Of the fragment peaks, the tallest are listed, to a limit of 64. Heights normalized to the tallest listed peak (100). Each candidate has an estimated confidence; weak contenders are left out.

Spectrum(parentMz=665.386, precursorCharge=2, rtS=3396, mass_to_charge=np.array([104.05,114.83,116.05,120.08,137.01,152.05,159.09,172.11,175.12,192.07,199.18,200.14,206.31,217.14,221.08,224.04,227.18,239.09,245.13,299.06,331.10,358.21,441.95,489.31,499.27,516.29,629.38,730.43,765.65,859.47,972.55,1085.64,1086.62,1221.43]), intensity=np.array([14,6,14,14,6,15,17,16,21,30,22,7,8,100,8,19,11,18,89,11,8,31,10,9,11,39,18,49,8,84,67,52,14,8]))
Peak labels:
- 175.12: y_1+
- 516.29: y_4+
- 629.38: y_5+
- 730.43: y_6+
- 859.47: y_7+
- 972.55: y_8+
- 1085.64: y_9+
- 245.13: b_2+
- 358.21: b_3+
- 217.14: a_2+
- 199.18: int(II-CO)
- 227.18: int(II)
- 104.05: imm. M
Candidate: MIIIETLPMLR (confidence 0.99)
Molecular formula: C60H108N14O15S2 | Monoisotopic mass: 1328.7560 Da | Bonds covered: 7 of 10 | Residues whose order the peaks leave open: M1-I2, P8-L10

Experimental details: The digestion used trypsin. Instrument | Q Exactive HF.